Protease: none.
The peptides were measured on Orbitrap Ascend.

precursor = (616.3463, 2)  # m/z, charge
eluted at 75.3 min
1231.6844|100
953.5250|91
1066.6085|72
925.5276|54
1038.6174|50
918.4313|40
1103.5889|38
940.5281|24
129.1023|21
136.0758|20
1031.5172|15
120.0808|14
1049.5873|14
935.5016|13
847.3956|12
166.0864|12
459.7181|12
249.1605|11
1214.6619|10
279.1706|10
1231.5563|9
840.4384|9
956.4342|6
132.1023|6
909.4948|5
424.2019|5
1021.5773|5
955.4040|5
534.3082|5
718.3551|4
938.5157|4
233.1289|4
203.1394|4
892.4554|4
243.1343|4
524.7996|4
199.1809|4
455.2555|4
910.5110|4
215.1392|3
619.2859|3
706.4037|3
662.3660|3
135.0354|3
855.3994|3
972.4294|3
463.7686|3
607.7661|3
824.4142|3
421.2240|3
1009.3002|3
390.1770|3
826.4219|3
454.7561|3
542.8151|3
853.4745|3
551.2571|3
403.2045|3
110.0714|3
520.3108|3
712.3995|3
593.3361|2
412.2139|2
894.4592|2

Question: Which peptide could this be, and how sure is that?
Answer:
  KYYRQTLLF [high, 99%]

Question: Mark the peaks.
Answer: {"precursor": 1231.68, "b7": 953.53, "b8": 1066.61, "a7": 925.53, "a8": 1038.62, "y8": 1103.59, "y7": 940.53, "Y immonium": 136.08, "F immonium": 120.08, "b8-17": 1049.59, "b7-18": 935.50, "y1": 166.09, "y2": 279.17, "b6": 840.44, "b8-18^2": 524.80, "internal TL": 215.14, "b6-17^2": 412.21}

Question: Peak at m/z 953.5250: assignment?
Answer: The annotation at m/z 953.5250 is b7, which stands for the first 7 residues (KYYRQTL), charge 1+.

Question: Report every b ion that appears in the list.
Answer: b6, b7 and b8.

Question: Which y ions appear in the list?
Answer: y1, y2, y7 and y8.